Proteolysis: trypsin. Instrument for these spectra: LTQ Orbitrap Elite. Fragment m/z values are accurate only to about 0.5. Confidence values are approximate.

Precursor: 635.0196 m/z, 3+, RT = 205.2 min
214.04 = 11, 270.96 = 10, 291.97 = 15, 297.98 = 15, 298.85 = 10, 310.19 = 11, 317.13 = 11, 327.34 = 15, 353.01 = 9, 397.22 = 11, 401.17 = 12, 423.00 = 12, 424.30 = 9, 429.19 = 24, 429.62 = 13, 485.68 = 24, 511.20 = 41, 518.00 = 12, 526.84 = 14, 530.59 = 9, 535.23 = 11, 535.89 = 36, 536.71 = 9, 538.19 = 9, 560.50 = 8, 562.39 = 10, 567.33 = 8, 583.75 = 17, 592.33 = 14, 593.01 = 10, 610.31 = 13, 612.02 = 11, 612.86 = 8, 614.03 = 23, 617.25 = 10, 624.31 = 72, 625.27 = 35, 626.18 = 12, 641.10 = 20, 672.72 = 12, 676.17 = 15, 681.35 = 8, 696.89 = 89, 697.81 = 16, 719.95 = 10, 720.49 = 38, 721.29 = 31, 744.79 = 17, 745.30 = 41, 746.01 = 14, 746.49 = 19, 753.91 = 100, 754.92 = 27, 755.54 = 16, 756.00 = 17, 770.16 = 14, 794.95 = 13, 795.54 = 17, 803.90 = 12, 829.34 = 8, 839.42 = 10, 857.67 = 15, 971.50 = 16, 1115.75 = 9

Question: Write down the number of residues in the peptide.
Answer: Length: 18 residues.

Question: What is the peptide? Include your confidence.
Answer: {"(-17.03)-QWVNLPLVLHGASGLSTK": "99%"}

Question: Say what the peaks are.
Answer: 297.98: b2, 317.13: y3-H2O, 397.22: b3, 429.19: y9 2+, 485.68: y10 2+, 511.20: b4, 535.23: y11 2+, 592.33: y6 or b10 2+, 612.02: b11-H2O 2+, 624.31: b5, 625.27: b5 iso1, 696.89: y14 2+, 720.49: y8, 753.91: y15 2+

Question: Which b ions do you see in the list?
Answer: b2, b3, b4 and b5.

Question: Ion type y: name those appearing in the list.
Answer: y8, y9, y10, y11, y14 and y15.

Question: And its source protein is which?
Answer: D-tagatose-1,6-bisphosphate aldolase subunit GatY (gatY, Q8X4R2), residues 199 to 216.

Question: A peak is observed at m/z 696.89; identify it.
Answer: The peak at m/z 696.89 is the ion y14 2+, which here means the last 14 residues (LPLVLHGASGLSTK), charge 2+.